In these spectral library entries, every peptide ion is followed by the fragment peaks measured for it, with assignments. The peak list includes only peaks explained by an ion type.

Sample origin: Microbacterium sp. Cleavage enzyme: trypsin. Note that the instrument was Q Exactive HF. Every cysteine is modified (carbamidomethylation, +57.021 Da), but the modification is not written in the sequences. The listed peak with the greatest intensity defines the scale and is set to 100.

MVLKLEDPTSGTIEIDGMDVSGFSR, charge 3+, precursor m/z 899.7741
203.1220 51 a2
231.1171 42 b2
242.1867 17 int LK
262.1502 18 y2
466.2406 21 y4
553.2744 49 y5
652.3448 20 y6
714.4243 22 b6
767.3672 54 y7
829.4472 45 b7
955.4309 100 y9
1070.4626 88 y10
1183.5428 43 y11
1254.6344 18 b12-H2O
1312.5773 46 y12
1313.5874 52 y12 13C
1425.6461 13 y13
P(correct): 0.99